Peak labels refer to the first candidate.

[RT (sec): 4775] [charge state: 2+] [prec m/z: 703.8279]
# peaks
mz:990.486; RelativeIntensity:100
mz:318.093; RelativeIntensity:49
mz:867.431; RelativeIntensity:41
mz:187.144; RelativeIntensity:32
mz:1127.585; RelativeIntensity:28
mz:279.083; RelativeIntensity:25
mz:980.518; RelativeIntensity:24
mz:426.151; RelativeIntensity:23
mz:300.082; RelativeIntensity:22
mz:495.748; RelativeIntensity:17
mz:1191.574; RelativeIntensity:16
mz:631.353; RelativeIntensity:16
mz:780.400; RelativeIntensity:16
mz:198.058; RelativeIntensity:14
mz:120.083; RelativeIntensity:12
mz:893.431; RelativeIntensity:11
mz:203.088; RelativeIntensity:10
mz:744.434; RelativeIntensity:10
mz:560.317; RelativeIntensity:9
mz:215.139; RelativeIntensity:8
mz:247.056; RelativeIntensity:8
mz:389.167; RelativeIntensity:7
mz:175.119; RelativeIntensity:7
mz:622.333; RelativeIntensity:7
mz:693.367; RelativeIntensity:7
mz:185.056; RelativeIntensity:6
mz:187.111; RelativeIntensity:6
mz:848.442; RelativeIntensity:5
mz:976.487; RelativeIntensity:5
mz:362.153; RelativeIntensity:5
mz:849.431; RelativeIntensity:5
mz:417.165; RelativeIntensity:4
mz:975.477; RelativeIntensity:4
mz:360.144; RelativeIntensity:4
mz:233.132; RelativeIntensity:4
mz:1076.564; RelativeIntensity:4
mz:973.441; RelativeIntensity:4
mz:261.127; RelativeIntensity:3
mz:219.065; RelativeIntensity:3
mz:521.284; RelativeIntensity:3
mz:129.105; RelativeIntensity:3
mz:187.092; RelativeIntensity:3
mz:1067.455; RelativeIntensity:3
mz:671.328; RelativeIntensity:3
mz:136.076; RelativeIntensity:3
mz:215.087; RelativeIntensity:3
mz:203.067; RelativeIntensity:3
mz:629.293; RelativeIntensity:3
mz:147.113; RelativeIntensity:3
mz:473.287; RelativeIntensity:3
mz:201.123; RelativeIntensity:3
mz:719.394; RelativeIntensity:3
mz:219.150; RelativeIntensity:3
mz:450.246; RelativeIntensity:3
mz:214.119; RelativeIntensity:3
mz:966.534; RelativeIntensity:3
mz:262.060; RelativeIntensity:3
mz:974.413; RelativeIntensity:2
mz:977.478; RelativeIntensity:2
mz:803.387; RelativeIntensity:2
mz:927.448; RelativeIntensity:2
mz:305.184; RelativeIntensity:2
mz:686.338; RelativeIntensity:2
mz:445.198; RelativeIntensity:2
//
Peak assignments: y1 = 175.119, y4 = 473.287, y5 = 560.317, y6 = 631.353, y7 = 744.434, y8 = 893.431, y9 = 990.486, y9 2+ = 495.748, b2 = 203.067, b3 = 318.093, b4 = 417.165, b2-H2O = 185.056, b3-H2O = 300.082, a4 = 389.167, internal PC[+45.9877]I = 360.144
Interpretation: DSDVPC[+45.9877]IASGQLR
How sure: 0.99
Modified residues: methylthio (MMTS) blocking on C6
Molecular formula: C56H95N17O21S2
Calculated mass: 1405.6330 Da
Precursor mass error: +5.9 ppm
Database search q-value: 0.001
Source protein: Scavenger receptor cysteine-rich type 1 protein M130 (Cd163, A0A0G2JVY2)
Protein's organism: Rattus norvegicus
Precursor neutral mass: 1405.641 Da
Order not fixed by the main ion series: D1-S2, G10-L12
Apparently also in the isolation window: M[+15.9949]MFLSSATAFQR, charge 2, m/z 703.34; its peaks: b2 = 279.083, b3 = 426.151, y3 = 450.246, y4 = 521.284, y5 = 622.333, y6 = 693.367, y7 = 780.400, y8 = 867.431, y9 = 980.518, y10 = 1127.585

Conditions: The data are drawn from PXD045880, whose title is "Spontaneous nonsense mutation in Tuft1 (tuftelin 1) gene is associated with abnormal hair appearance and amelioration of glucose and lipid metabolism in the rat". Source species: Rattus norvegicus. Sample details: strain: BXH6 recombinant inbred; material: liver; genotype: wild type. The proteins had been digested by trypsin. The measurements used Orbitrap Exploris 480 as the mass spectrometer and HCD for fragmentation.